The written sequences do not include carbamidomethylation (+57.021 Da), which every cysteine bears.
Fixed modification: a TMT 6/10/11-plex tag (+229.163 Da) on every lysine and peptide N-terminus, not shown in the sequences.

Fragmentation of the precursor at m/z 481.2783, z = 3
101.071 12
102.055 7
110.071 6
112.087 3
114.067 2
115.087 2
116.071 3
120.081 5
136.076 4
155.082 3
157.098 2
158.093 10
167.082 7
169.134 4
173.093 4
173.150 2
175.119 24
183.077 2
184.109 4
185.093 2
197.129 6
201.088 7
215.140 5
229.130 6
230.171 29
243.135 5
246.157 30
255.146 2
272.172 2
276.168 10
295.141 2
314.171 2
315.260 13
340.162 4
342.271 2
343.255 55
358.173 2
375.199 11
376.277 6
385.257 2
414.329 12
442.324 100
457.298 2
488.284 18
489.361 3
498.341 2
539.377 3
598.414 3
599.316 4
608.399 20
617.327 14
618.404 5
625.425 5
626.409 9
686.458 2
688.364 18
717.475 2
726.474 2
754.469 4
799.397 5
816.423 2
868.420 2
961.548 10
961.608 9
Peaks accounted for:
m/z 442.324: b2
m/z 343.255: b1
m/z 246.157: y2
m/z 230.171: whole tag
m/z 175.119: y1
m/z 608.399: b4-18
m/z 488.284: y4
m/z 688.364: y6
m/z 617.327: y5
m/z 315.260: a1
m/z 101.071: imm Q
m/z 414.329: a2
m/z 375.199: y3
m/z 158.093: y1-17
m/z 626.409: b4
m/z 167.082: internal PS-18
m/z 102.055: imm E
m/z 201.088: internal AE
m/z 197.129: internal VP
m/z 229.130: y2-17
m/z 215.140: internal EI-28
m/z 799.397: y7-17
m/z 243.135: internal EI
m/z 599.316: y5-18
m/z 173.093: internal AE-28
m/z 169.134: internal VP-28
m/z 754.469: b5
m/z 539.377: b3
m/z 598.414: a4
m/z 112.087: imm R-17
m/z 314.171: internal AEI
m/z 358.173: y3-17
m/z 816.423: y7
m/z 183.077: internal AE-18
m/z 185.093: internal PS
m/z 726.474: a5
m/z 157.098: internal PS-28
Candidate: LVPSQAEIEAR - 99%
Mods: only the fixed ones
Theoretical neutral mass: 1440.8139 Da
Precursor error: -0.6 ppm
Matched intensity: 82%
Measured neutral mass: 1440.813 Da
Order not fixed by the main ion series: none

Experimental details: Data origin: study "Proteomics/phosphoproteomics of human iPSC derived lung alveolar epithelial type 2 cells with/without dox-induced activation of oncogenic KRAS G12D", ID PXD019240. Biological source: Homo sapiens. Enzymatic digestion was performed using trypsin. Mass spectrometer used: Q Exactive HF-X. Fragment peaks have been charge-reduced to 1+ wherever their charge could be determined.